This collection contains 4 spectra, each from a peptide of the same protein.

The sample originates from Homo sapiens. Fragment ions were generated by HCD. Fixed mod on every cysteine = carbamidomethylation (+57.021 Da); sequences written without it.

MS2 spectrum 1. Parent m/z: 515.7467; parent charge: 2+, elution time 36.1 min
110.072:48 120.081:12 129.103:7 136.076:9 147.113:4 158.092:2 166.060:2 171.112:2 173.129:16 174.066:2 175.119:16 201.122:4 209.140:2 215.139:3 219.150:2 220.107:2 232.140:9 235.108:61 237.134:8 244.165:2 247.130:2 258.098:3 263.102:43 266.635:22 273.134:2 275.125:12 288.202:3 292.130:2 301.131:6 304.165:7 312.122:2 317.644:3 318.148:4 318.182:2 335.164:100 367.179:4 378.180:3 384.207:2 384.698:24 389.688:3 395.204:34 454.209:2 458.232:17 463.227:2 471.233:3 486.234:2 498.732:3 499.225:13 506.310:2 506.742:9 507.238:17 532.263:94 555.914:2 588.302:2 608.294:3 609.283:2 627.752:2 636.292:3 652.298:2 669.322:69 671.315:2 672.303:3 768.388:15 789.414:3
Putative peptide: DFVHHYGR
Posterior probability: 99%
Peak assignments: 175.119 y1 | 232.140 y2 | 395.204 y3 | 532.263 y4 | 266.635 y4++ | 669.322 y5 | 335.164 y5++ | 768.388 y6 | 384.698 y6++ | 458.232 y7++ | 263.102 b2 | 499.225 b4 | 636.292 b5 | 158.092 y1-NH3 | 378.180 y3-NH3 | 652.298 y5-NH3 | 235.108 a2 | 471.233 a4 | 608.294 a5 | 506.742 parent-H2O++ | 507.238 parent-NH3++ | 209.140 int(VH-CO) | 237.134 int(VH) | 247.130 int(HH-CO) | 273.134 int(HY-CO) | 275.125 int(HH) | 301.131 int(HY) | 110.072 immonium H | 120.081 immonium F | 136.076 immonium Y

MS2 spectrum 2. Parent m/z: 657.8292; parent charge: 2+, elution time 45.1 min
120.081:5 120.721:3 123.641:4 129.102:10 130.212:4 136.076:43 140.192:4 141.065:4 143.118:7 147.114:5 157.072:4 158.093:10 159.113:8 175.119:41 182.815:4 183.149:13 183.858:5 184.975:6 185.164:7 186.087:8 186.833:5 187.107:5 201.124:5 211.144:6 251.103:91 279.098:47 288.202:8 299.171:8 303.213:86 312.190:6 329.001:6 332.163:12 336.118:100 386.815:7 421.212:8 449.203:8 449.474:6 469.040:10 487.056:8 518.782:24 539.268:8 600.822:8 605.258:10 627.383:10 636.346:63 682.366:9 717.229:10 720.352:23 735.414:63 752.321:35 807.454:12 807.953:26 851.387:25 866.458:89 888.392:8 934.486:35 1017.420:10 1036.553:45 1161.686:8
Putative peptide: DYGLMVFADKR
Posterior probability: 99%
Peak assignments: 175.119 y1 | 303.213 y2 | 636.346 y5 | 735.414 y6 | 866.458 y7 | 1036.553 y9 | 518.782 y9++ | 279.098 b2 | 336.118 b3 | 449.203 b4 | 158.093 y1-NH3 | 251.103 a2 | 120.081 immonium F | 136.076 immonium Y

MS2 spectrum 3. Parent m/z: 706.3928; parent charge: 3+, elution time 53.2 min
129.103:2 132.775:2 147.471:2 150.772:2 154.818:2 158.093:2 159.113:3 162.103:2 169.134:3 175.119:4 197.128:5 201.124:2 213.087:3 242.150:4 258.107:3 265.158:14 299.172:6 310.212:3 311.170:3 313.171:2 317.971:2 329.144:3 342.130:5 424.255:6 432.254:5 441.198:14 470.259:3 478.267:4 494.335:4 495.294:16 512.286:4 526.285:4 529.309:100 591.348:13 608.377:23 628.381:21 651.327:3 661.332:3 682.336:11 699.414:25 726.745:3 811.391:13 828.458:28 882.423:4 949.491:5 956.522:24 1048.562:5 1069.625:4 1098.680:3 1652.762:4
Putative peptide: LANPVLPDEVLQEAVPGSIR
Posterior probability: 99%
Peak assignments: 175.119 y1 | 432.254 y4 | 529.309 y5 | 265.158 y5++ | 628.381 y6 | 699.414 y7 | 828.458 y8 | 956.522 y9 | 299.172 b3 | 495.294 b5 | 608.377 b6 | 949.491 b9 | 1048.562 b10 | 158.093 y1-NH3 | 512.286 y5-NH3 | 478.267 b5-NH3 | 591.348 b6-NH3 | 169.134 int(PV-CO) | 197.128 int(PV) | 201.124 int(SI) | 213.087 int(PD) | 242.150 int(LQ) | 258.107 int(QE) | 310.212 int(PVL) | 311.170 int(NPV) | 329.144 int(QEA) | 342.130 int(PDE) | 424.255 int(NPVL) | 441.198 int(PDEV) | 470.259 int(EVLQ)

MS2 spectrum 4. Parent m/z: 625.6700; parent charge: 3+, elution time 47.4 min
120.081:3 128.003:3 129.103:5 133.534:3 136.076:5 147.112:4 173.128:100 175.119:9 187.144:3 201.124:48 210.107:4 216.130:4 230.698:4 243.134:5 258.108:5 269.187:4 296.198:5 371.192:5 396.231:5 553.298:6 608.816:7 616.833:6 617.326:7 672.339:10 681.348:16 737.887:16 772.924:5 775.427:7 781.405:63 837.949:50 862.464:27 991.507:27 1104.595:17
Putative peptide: SLLSLEQLESEETLKR
Posterior probability: 90%
Peak assignments: 175.119 y1 | 775.427 y6 | 862.464 y7 | 991.507 y8 | 1104.595 y9 | 616.833 y10++ | 681.348 y11++ | 737.887 y12++ | 781.405 y13++ | 837.949 y14++ | 201.124 b2 | 672.339 y11-H2O++ | 296.198 b3-H2O | 173.128 a2 | 243.134 int(LE) | 258.108 int(EQ) | 371.192 int(LEQ)

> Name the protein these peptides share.
General transcription and DNA repair factor IIH helicase subunit XPD (ERCC2, P18074).

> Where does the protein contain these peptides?
LANPVLPDEVLQEAVPGSIR (305-324), DFVHHYGR (609-616), DYGLMVFADKR (673-683), SLLSLEQLESEETLKR (737-752).

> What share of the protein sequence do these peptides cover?
55 of 760 residues covered (7%).